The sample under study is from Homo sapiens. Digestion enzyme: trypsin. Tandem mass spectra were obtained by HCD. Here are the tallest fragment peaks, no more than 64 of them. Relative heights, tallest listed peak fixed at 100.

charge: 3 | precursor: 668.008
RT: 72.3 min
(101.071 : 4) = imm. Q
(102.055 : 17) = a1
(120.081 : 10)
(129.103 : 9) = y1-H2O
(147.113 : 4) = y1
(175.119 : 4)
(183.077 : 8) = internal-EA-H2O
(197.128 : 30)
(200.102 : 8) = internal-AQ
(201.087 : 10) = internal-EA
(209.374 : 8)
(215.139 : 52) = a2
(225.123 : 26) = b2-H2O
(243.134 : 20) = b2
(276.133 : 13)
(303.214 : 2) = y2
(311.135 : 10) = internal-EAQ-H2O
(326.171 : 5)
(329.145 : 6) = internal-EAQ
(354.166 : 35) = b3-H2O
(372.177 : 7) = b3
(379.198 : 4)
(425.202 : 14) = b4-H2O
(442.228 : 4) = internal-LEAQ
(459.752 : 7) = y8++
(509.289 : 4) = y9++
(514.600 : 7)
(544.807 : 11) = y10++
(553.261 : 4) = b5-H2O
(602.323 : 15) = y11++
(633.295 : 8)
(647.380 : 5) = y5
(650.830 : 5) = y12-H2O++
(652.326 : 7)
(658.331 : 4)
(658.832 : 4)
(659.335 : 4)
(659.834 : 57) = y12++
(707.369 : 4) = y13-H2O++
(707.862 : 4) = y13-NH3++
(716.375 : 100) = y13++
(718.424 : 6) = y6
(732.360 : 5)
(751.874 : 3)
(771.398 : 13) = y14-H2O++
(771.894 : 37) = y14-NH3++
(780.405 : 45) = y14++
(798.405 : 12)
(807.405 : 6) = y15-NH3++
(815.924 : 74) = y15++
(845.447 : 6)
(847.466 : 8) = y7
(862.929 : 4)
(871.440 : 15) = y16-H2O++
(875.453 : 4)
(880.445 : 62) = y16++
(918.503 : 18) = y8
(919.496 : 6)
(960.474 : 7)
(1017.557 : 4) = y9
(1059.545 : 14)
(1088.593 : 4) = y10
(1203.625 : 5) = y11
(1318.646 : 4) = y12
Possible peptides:
  ELEAQLDDAVAEASKERK | 99%
Modifications: none; Molecular formula: C83H140N24O33; Theoretical neutral mass: 2001.0015 Da; Share of listed intensity explained: 82%; Bond coverage: 14 of 17; From protein: Serine/threonine-protein kinase MRCK beta (CDC42BPB, Q9Y5S2); Residues: 628-645; Taxon: Homo sapiens; Precursor neutral mass: 2001.002 Da; Residues the ladder does not order: E1-L2, S14-E16